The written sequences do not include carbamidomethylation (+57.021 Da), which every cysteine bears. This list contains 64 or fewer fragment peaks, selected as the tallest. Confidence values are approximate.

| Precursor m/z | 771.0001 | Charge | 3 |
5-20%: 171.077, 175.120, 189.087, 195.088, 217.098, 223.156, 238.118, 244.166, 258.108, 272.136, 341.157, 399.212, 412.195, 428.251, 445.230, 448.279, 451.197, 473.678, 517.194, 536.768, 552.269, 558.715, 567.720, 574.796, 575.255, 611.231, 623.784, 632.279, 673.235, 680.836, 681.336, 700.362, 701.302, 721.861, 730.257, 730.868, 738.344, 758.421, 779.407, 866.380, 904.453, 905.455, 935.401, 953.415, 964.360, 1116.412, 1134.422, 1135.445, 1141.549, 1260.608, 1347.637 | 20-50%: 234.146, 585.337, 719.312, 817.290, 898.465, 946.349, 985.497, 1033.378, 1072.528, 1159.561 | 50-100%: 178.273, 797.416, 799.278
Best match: RDS(+79.97)AYGSFSTSSSTPDHTLSK 99%
Formula: C93H144N27O40P
Calculated mass: 2309.9801 Da
Precursor error: -0.7 ppm
Intensity explained: 75%
Cleavages seen: 15 of 20
Stretches of unproven order: R1-D2, S3-Y5, T18-L19, S20-K21
Identified fragments: int ST-H2O (171.077) | int ST (189.087) | y2+ (234.146) | b2+ (272.136) | b3-H3PO4+ (341.157) | y7++ (399.212) | b4-H3PO4+ (412.195) | y4+ (448.279) | int TPDH (451.197) | b8-H2O++ (473.678) | b9-H2O++ (517.194) | y10++ (536.768) | b10-H2O++ (567.720) | b5-H3PO4+ (575.255) | y5+ (585.337) | b11-H2O++ (611.231) | b6-H3PO4+ (632.279) | b5+ (673.235) | y6+ (700.362) | b7-H3PO4+ (719.312) | b6+ (730.257) | precursor-H3PO4+++ (738.344) | y7-H2O+ (779.407) | y7+ (797.416) | b7-H2O+ (799.278) | b7+ (817.290) | b8-H3PO4+ (866.380) | y8+ (898.465) | b8-H2O+ (946.349) | b9-H3PO4+ (953.415) | b8+ (964.360) | y9+ (985.497) | b9-H2O+ (1033.378) | y10+ (1072.528) | b10-H2O+ (1134.422) | b10-H2O+ 13C (1135.445) | y11-H2O+ (1141.549) | y11+ (1159.561) | y12+ (1260.608) | y13+ (1347.637)

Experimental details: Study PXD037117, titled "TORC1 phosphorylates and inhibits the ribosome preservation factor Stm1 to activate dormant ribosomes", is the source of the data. Species listed for the study: Saccharomyces cerevisiae and Homo sapiens. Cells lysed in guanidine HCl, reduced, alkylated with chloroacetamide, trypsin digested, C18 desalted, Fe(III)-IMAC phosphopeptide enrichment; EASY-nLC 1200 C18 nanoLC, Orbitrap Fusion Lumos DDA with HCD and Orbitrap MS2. Sample details: extract: phosphopeptides (Fe(III)-IMAC enrichment). The experiment used Orbitrap Fusion Lumos as its mass spectrometer.